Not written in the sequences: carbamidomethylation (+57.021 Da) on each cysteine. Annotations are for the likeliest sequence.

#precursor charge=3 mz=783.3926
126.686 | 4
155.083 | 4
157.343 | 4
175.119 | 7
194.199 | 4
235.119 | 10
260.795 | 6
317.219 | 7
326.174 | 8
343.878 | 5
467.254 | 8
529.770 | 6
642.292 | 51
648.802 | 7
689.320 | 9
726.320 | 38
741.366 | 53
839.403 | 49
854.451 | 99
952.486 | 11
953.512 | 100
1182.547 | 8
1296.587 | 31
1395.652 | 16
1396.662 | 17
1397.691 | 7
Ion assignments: y1+ 175.12, y5+ 642.29, y6+ 741.37, y7+ 854.45, y8+ 953.51, y12+ 1396.66, b2+ 235.12, b6+ 726.32, b7+ 839.40, b8+ 952.49, b10+ 1182.55, b11+ 1296.59, b11++ 648.80, b12+ 1395.65, b12-H2O++ 689.32
Hits:
1) HPDTFQIIDDNVVLVSENHR | 0.99
Modified residues: none
Precursor mass error: +0.1 ppm
Matched intensity: 89%
Bond coverage: 11 of 19
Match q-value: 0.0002
Neutral mass: 2347.156 Da

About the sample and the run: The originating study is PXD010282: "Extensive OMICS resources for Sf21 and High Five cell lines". The study covers Spodoptera frugiperda and Trichoplusia ni. Sample conditions: strain: High Five; material: cells; extract: tryptic peptides, high pH reversed-phase prefractionated; method: MaxQuant Andromeda peak list, HCD FTMS. Protease for the digest: trypsin. Where isotope peaks gave a fragment's charge, it was converted to its singly charged m/z.